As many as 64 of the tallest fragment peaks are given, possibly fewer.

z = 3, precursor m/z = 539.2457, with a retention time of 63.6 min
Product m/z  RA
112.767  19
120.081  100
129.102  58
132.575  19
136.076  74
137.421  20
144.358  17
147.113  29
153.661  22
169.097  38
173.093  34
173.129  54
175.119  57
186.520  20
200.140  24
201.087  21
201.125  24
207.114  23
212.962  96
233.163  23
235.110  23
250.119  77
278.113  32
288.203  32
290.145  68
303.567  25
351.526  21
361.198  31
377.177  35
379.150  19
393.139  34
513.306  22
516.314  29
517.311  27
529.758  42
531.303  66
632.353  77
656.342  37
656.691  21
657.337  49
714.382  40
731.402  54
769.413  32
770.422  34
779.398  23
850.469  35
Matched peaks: 175.119: y1, 361.198: y2, 531.303: y4, 632.353: y5, 278.113: b2, 393.139: b3, 529.758: y9-H2O^2, 250.119: a2, 120.081: imm. F, 136.076: imm. Y
Proposed peptide: NYDFPAEM[Oxidation]TGLWR (confidence 0.99)
Molecular formula: C73H102N18O22S; Explained intensity: 34%; Observed mass: 1614.715 Da; Stretches of unproven order: N1-Y2, F4-M8, G10-L11

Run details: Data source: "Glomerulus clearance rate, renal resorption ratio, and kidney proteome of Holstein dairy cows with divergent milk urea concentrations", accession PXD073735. Origin (species): Bos taurus. The sample: strain: German Holstein; material: kidney cortex and medulla; medium: total mixed ration, 15% crude protein. The peptides come from proteins digested with trypsin. MS used: Q Exactive HF.